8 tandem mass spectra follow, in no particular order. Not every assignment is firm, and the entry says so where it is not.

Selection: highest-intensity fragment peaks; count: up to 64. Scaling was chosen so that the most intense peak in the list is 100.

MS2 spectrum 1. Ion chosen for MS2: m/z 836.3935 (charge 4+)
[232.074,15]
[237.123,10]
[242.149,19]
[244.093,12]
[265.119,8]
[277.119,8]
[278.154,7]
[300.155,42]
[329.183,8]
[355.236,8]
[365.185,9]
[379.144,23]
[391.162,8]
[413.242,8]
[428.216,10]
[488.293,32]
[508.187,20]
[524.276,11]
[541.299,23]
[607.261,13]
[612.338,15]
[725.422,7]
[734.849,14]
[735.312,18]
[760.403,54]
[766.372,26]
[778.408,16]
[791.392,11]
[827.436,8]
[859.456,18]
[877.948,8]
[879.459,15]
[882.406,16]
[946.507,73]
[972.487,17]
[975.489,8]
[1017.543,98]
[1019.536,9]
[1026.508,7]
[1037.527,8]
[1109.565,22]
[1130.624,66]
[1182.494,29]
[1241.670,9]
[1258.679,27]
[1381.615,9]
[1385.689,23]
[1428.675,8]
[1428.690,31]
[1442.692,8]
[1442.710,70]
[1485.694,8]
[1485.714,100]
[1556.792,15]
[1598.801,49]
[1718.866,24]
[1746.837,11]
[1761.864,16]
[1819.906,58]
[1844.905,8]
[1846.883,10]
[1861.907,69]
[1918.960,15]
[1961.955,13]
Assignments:
- 278.154: y2 +MK
- 365.185: y3 +S
- 972.487: y8
- 1428.690: y13
- 1485.714: y14 +G
- 1598.801: y15 +L
- 1761.864: y16 +Y
- 1961.955: y18 +VT
- 1109.565: y21++ +GAQ
- 232.074: b2 +C(cam)A
- 379.144: b3 +F
- 508.187: b4 +E
- 607.261: b5 +V
- 735.312: b7 +GA
- 1182.494: b11
- 734.849: y14-NH3++
- 791.392: y15-NH3++
- 1844.905: y17-H2O
- 329.183: int. QVT
- 391.162: int. FDQ
Match: C(cam)AFEVGAFDQGAQVTYLGPSGSQIGHK(carb)ESMK - fairly high
Calculated mass: 3341.5445 Da; Precursor mass error: +0.1 ppm; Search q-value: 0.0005

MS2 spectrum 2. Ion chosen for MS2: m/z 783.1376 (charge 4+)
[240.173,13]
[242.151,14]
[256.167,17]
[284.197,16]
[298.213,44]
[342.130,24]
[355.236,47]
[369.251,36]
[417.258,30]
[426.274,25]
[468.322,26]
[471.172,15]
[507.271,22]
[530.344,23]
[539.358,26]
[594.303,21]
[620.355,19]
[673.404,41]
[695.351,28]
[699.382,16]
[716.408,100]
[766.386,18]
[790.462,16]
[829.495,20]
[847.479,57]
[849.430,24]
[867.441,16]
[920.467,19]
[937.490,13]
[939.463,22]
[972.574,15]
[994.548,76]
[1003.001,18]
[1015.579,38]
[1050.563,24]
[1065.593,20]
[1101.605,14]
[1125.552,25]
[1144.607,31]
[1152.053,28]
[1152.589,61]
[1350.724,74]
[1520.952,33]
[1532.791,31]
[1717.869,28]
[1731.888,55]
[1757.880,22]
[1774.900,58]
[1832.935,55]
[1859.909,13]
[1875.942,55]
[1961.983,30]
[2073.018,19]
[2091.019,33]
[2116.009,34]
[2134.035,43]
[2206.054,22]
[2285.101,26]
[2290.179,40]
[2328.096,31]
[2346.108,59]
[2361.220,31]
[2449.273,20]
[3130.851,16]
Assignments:
- 417.258: y3 +AK(carb)R
- 530.344: y4 +L
- 716.408: y6 +GE
- 829.495: y7 +I
- 1015.579: y8 +W
- 1144.607: y9 +E
- 766.386: y12++ +YSH
- 1717.869: y14 +SV
- 1774.900: y15 +G
- 1875.942: y16 +T
- 1003.001: y17++ +E
- 2134.035: y18 +E
- 2346.108: y20 +PD
- 298.213: b3 +LAI
- 369.251: b4 +A
- 468.322: b5 +V
- 539.358: b6 +A
- 1125.552: b11
- 699.382: y6-NH3
- 1757.880: y15-NH3
- 2116.009: y18-H2O
- 2328.096: y20-H2O
- 242.151: int. AVA
- 256.167: int. AIA
- 284.197: int. IAV
- 342.130: int. PDE
- 355.236: int. AIAV
- 471.172: int. PDEE
Match: LAIAVAMNPDEETGSVYSHEWIGELAK(carb)R - medium

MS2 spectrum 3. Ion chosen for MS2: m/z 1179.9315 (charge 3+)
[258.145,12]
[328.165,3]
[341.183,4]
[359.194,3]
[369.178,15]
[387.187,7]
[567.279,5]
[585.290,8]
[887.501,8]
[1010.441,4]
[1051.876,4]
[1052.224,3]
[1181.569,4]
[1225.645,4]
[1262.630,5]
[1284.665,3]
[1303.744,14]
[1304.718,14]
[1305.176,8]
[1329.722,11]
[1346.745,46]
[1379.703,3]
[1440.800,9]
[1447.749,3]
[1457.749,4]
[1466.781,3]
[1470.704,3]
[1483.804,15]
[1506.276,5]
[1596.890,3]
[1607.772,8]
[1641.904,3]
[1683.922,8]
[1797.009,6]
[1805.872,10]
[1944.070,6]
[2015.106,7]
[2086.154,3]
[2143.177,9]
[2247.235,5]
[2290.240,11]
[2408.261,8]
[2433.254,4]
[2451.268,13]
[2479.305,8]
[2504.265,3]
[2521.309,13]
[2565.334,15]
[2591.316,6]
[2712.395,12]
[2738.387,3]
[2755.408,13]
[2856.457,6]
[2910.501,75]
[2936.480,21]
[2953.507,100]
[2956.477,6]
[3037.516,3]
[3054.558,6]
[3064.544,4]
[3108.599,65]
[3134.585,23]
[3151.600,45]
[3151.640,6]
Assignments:
- 1346.745: y11
- 1483.804: y12 +H
- 1596.890: y13 +L
- 1683.922: y14 +S
- 1797.009: y15 +L
- 1944.070: y16 +F
- 2015.106: y17 +A
- 2086.154: y18 +A
- 2143.177: y19 +G
- 2290.240: y20 +F
- 1225.645: y21++ +C(cam)
- 2521.309: y22 +A
- 2755.408: y24 +FS
- 2856.457: y25 +T
- 2953.507: y26 +P
- 3054.558: y27 +T
- 3151.600: y28 +P
- 258.145: b3 +GVT
- 387.187: b4 +E
- 585.290: b6 +PT
- 1329.722: y11-NH3
- 1466.781: y12-NH3
- 2433.254: y21-NH3
- 2504.265: y22-NH3
- 2591.316: y23-NH3
- 2738.387: y24-NH3
- 2936.480: y26-NH3
- 3037.516: y27-NH3
- 3134.585: y28-NH3
- 369.178: b4-H2O
- 567.279: b6-H2O
- 359.194: a4
Match: GVTEPTPTFSAC(cam)FGAAFLSLHPTQYAEVLVK(carb)R - low

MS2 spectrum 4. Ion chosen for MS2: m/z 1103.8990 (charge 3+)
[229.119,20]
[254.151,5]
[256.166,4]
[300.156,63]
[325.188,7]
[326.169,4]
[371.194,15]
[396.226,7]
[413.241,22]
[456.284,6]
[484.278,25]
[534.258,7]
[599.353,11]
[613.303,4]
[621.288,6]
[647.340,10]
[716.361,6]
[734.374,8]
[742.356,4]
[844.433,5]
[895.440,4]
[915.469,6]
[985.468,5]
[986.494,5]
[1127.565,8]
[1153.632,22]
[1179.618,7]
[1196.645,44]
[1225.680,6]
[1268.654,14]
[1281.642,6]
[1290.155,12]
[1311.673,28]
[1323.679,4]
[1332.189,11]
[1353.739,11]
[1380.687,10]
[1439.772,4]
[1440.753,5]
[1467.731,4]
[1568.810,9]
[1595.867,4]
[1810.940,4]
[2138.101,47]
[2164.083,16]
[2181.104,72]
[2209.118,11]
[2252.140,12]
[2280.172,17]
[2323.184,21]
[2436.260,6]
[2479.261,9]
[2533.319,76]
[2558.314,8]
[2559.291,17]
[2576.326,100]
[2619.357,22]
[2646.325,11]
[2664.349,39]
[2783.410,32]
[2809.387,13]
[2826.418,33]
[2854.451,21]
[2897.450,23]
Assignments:
- 844.433: y6
- 915.469: y7 +A
- 1196.645: y10 +PLA
- 1311.673: y11 +D
- 1439.772: y12 +K
- 1568.810: y13 +E
- 1810.940: y15 +EI
- 2181.104: y18 +PC(cam)L
- 2252.140: y19 +A
- 2323.184: y20 +A
- 2479.261: y22 +GV
- 2576.326: y23 +P
- 1332.189: y24++ +S
- 2826.418: y25 +Y
- 2897.450: y26 +A
- 229.119: b2 +DL
- 300.156: b3 +A
- 413.241: b4 +L
- 484.278: b5 +A
- 647.340: b6 +Y
- 734.374: b7 +S
- 1179.618: y10-NH3
- 2164.083: y18-NH3
- 2558.314: y23-H2O
- 2559.291: y23-NH3
- 2646.325: y24-NH3
- 1323.679: y24-NH3++
- 2809.387: y25-NH3
- 716.361: b7-H2O
- 2783.410: b26-NH3
- 456.284: a5
- 254.151: int. PGV
- 256.166: int. ALA
- 325.188: int. PGVA
- 326.169: int. DPL
- 396.226: int. PGVAA
- 613.303: int. PC(cam)LEI
Match: DLALAYSPGVAAPC(cam)LEIEKDPLAAYK(carb)YTAR - medium

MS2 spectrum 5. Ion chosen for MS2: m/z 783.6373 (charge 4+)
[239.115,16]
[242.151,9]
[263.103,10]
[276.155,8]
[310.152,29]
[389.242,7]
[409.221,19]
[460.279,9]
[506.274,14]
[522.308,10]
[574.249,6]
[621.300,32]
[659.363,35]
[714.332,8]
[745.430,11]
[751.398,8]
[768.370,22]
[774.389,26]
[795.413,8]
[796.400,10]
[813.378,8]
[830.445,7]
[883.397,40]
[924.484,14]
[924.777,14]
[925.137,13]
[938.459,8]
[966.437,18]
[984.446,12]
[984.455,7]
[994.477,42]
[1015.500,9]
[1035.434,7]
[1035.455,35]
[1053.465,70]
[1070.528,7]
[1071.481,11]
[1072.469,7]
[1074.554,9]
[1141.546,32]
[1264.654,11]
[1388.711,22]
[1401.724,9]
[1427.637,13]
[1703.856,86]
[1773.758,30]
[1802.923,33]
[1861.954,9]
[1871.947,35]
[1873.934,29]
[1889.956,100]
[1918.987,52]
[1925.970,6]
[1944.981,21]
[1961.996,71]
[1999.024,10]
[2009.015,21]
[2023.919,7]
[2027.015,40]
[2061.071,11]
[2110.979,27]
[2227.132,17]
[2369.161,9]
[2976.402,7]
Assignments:
- 276.155: y2 +EK
- 389.242: y3 +L
- 460.279: y4 +A
- 745.430: y6 +NK(carb)
- 1264.654: y11
- 1401.724: y12 +H
- 1961.996: y18
- 2061.071: y19 +V
- 1074.554: y20++ +S
- 239.115: b2 +TH
- 310.152: b3 +A
- 506.274: b5 +PV
- 621.300: b6 +D
- 768.370: b7 +F
- 883.397: b8 +D
- 984.446: b9 +T
- 1071.481: b10 +S
- 2110.979: b21
- 1873.934: y17-NH3
- 1944.981: y18-NH3
- 966.437: b9-H2O
- 1053.465: b10-H2O
- 574.249: int. PVDFD
Match: THAPVDFDTSVASTITSHDAGYINK(carb)ALEK - fairly high
Calculated mass: 3130.5207 Da; Precursor mass error: -0.2 ppm; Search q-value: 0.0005

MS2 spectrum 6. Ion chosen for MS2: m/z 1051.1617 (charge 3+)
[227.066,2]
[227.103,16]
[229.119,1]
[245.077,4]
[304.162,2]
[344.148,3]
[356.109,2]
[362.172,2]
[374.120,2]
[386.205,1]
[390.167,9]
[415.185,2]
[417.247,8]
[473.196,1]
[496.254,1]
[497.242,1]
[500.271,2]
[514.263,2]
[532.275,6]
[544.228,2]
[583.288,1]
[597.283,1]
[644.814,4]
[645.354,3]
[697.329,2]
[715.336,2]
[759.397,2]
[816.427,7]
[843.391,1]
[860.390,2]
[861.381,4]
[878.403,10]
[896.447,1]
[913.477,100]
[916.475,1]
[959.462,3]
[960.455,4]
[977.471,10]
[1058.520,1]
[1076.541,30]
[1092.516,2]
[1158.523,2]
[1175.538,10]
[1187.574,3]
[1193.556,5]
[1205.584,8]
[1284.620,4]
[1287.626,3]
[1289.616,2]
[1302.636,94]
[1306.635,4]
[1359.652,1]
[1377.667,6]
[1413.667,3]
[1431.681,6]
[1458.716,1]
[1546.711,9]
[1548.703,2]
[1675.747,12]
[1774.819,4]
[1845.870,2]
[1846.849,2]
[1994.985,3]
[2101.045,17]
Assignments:
- 304.162: y2 +ER
- 417.247: y3 +L
- 532.275: y4 +D
- 645.354: y5 +L
- 759.397: y6 +N
- 816.427: y7 +G
- 913.477: y8 +P
- 1076.541: y9 +Y
- 1205.584: y10 +E
- 1302.636: y11 +P
- 1431.681: y12 +E
- 1546.711: y13 +D
- 1675.747: y14 +E
- 1774.819: y15 +V
- 1845.870: y16 +A
- 386.205: b5
- 514.263: b7 +GA
- 715.336: b9 +SN
- 878.403: b10 +Y
- 977.471: b11 +V
- 1193.556: b13 +N(deam)T
- 1306.635: b14 +I
- 1377.667: b15 +A
- 896.447: y8-NH3
- 1058.520: y9-H2O
- 1187.574: y10-H2O
- 1284.620: y11-H2O
- 1413.667: y12-H2O
- 496.254: b7-H2O
- 583.288: b8-H2O
- 697.329: b9-H2O
- 860.390: b10-H2O
- 861.381: b10-NH3
- 959.462: b11-H2O
- 960.455: b11-NH3
- 1175.538: b13-H2O
- 1289.616: b14-NH3
- 1359.652: b15-H2O
- 1458.716: b16-H2O
- 227.066: int. ED-H2O
- 227.103: int. EP
- 229.119: int. VE
- 245.077: int. ED
- 344.148: int. VED
- 356.109: int. EDE-H2O
- 374.120: int. EDE
- 390.167: int. PEY
- 415.185: int. AVED
Match: VASGAGASNYVN(deam)TIAVEDEPEYPGNLDLER - high
Calculated mass: 3150.4629 Da; Precursor mass error: +0.1 ppm; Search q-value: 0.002

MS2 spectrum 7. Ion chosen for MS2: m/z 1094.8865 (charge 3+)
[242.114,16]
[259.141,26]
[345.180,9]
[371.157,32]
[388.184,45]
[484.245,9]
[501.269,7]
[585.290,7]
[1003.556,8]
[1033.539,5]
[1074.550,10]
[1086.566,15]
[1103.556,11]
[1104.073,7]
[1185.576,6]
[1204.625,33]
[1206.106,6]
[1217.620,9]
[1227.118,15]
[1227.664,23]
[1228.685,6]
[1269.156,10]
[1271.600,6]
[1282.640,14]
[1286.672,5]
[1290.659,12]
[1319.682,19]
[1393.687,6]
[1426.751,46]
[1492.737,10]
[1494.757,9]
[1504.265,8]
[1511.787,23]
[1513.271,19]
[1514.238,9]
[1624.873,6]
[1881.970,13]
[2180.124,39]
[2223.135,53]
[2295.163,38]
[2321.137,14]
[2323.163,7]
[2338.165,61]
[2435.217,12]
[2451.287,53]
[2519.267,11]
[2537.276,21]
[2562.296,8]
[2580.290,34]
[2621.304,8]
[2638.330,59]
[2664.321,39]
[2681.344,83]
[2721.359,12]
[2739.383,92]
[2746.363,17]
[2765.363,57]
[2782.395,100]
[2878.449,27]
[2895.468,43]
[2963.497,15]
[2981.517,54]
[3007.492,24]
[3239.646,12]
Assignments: none
Match: unassigned

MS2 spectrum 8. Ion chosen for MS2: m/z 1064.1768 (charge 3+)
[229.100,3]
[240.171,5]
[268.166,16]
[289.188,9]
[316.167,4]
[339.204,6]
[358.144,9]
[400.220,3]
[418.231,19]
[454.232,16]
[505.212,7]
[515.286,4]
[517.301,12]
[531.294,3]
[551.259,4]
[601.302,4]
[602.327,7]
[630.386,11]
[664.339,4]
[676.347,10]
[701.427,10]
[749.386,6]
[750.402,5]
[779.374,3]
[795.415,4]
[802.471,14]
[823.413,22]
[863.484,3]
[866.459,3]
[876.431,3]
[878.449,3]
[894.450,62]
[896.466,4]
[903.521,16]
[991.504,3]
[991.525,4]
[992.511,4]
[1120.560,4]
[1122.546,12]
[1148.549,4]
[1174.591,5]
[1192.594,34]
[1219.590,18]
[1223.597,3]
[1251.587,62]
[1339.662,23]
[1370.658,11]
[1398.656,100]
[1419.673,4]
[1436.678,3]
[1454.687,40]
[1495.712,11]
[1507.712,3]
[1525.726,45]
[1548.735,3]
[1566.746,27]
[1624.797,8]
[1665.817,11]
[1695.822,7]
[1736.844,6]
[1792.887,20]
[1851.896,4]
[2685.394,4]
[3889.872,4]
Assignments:
- 289.188: y3 +AAK
- 418.231: y4 +E
- 517.301: y5 +V
- 630.386: y6 +L
- 701.427: y7 +A
- 802.471: y8 +T
- 903.521: y9 +T
- 1192.594: y11 +EC(cam)
- 1339.662: y12 +F
- 1454.687: y13 +D
- 1525.726: y14 +A
- 1624.797: y15 +V
- 1695.822: y16 +A
- 1792.887: y17 +P
- 676.347: b7
- 823.413: b8 +F
- 894.450: b9 +A
- 991.504: b10 +P
- 1122.546: b11 +M
- 1251.587: b12 +E
- 1398.656: b13 +F
- 1495.712: b14 +P
- 1566.746: b15 +A
- 1665.817: b16 +V
- 1736.844: b17 +A
- 1851.896: b18 +D
- 400.220: y4-H2O
- 1174.591: y11-H2O
- 1436.678: y13-H2O
- 1507.712: y14-H2O
- 1548.735: b15-H2O
- 795.415: a8
- 866.459: a9
- 1223.597: a12
- 1370.658: a13
- 229.100: int. PM
- 268.166: int. PAV
- 316.167: int. FAP
- 339.204: int. PAVA
- 358.144: int. PME
- 454.232: int. PAVAD
- 505.212: int. PMEF
- 601.302: int. PAVADF
- 992.511: b10 iso1
Match: LDGAS(-h2o)LHFAPMEFPAVADFEC(cam)TTALVEAAK - medium; or LD(-h2o)GASLHFAPMEFPAVADFEC(cam)TTALVEAAK - very low

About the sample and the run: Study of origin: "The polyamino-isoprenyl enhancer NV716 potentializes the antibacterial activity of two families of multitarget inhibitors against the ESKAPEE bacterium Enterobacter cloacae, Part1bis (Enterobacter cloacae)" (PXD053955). The biological material was derived from Enterobacter cloacae. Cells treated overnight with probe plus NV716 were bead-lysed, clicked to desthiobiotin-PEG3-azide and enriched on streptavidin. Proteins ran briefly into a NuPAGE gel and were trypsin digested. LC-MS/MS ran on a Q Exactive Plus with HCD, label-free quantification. The sample was digested using trypsin. Instrument: Q Exactive Plus. Processing: isotope clusters collapsed and converted to charge 1; other peaks left as measured.